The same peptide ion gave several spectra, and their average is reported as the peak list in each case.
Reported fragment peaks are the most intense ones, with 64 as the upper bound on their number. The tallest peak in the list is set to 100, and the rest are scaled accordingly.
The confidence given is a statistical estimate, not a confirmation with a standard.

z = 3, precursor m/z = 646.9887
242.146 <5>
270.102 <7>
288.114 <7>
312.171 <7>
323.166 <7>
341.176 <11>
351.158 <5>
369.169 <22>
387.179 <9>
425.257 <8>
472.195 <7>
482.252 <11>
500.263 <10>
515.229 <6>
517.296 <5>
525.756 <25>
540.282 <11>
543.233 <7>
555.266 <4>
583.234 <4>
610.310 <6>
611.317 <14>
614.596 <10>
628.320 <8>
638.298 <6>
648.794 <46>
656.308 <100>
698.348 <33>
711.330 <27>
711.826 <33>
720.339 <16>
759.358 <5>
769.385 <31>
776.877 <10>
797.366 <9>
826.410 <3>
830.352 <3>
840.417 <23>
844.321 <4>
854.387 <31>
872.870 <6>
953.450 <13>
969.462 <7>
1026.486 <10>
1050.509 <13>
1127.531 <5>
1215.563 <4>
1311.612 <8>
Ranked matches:
#1 EASVLQPSTGEAASADIHR [99%]
Modified residues: none
Matched intensity: 70%
Cleavages seen: 14 of 18
Order not shown by the fragments: E1-S3, P7-S8, H18-R19
Peak assignments: 656.308 = y(13)^2; 698.348 = y(6); 711.826 = y(14)-NH3^2; 769.385 = y(7); 711.330 = y(14)-H2O^2; 840.417 = y(8); 369.169 = b(4)-H2O; 720.339 = y(14)^2; 611.317 = y(5); 953.450 = b(10)-NH3; 482.252 = b(5)-H2O; 540.282 = y(4); 776.877 = y(15)^2; 1026.486 = y(10); 500.263 = b(5); 387.179 = b(4); 425.257 = y(3); 628.320 = b(6); 1311.612 = y(13); 270.102 = b(3)-H2O; 472.195 = internal PSTGE; 543.233 = internal PSTGEA; 969.462 = y(9); 312.171 = y(2); 288.114 = b(3); 610.310 = b(6)-H2O; 1127.531 = y(11); 242.146 = internal LQ; 555.266 = y(11)-H2O^2; 826.410 = y(16)^2

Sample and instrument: The sample was prepared from Zea mays. Fragmentation mode: CID.